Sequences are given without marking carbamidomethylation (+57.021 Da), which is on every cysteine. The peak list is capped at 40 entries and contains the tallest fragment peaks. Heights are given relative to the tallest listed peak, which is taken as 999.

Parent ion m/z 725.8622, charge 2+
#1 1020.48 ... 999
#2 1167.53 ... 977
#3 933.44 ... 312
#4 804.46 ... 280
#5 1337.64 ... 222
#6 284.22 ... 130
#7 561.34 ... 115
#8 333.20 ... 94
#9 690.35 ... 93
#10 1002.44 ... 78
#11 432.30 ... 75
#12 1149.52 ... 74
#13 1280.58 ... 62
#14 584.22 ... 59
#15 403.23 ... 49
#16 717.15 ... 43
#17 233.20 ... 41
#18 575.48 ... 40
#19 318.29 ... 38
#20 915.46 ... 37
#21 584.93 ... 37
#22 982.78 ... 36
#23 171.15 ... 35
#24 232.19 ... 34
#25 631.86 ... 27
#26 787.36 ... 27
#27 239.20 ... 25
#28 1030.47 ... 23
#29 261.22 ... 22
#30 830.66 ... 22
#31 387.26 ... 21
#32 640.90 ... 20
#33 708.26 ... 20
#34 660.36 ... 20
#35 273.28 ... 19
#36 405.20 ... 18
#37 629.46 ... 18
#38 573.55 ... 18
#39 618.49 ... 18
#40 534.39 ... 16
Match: IGIFSENEEVTGR [0.99]
Chemical formula: C62H99N17O23 | From protein: Calcium-transporting ATPase (ATP2A1, A0ABM5GSL3) | Position in protein: 639-651 | Observed mass: 1449.710 Da | Residues whose order the peaks leave open: G12-R13
Marked peaks:
#1 1020.48 ... 999 (y9)
#2 1167.53 ... 977 (y10)
#3 933.44 ... 312 (y8)
#4 804.46 ... 280 (y7)
#5 1337.64 ... 222 (y12)
#6 284.22 ... 130 (b3)
#7 561.34 ... 115 (y5)
#8 333.20 ... 94 (y3)
#9 690.35 ... 93 (y6)
#10 1002.44 ... 78 (?)
#11 432.30 ... 75 (y4)
#12 1149.52 ... 74 (y10-18)
#13 1280.58 ... 62 (y11)
#14 584.22 ... 59 (y10^2)
#15 403.23 ... 49 (?)
#16 717.15 ... 43 (?)
#17 233.20 ... 41 (?)
#18 575.48 ... 40 (y10-18^2)
#19 318.29 ... 38 (?)
#20 915.46 ... 37 (y8-18)
#21 584.93 ... 37 (?)
#22 982.78 ... 36 (?)
#23 171.15 ... 35 (b2)
#24 232.19 ... 34 (y2)
#25 631.86 ... 27 (y11-18^2)
#26 787.36 ... 27 (y7-17)
#27 239.20 ... 25 (?)
#28 1030.47 ... 23 (?)
#29 261.22 ... 22 (?)
#30 830.66 ... 22 (?)
#31 387.26 ... 21 (?)
#32 640.90 ... 20 (y11^2)
#33 708.26 ... 20 (?)
#34 660.36 ... 20 (?)
#35 273.28 ... 19 (?)
#36 405.20 ... 18 (?)
#37 629.46 ... 18 (?)
#38 573.55 ... 18 (?)
#39 618.49 ... 18 (?)
#40 534.39 ... 16 (?)

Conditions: Sample species: Pogona vitticeps. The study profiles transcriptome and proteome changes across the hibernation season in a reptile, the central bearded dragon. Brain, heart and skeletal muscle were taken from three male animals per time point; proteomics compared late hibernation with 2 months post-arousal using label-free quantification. Protein digestion was performed with trypsin. MS/MS acquired on Orbitrap Fusion Lumos. Fragment masses are of low resolution, good to about 0.5 m/z.